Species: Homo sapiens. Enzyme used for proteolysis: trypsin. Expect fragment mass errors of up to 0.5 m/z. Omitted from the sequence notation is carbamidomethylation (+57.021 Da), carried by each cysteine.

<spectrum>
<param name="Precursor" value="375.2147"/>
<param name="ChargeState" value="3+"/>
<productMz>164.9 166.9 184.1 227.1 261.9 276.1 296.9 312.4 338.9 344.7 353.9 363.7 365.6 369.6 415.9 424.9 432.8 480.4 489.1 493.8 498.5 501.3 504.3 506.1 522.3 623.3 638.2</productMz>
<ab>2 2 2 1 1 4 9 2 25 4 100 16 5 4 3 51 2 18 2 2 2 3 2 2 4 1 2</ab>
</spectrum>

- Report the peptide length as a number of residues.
  Number of residues: 9.

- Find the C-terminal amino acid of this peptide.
  Lysine, written K.

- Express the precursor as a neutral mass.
  1122.622 Da, which is the difference m/z − 1.00728 multiplied by 3.

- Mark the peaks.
  y4 at 501.3, y7++ at 424.9, b2 at 276.1, b5++ at 312.4, y7-H2O++ at 415.9, b8-H2O++ or y8-NH3++ at 480.4

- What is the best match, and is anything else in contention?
  M[Oxidation]QPLHIQIK, firm, 98%

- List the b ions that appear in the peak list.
  b2 and b5.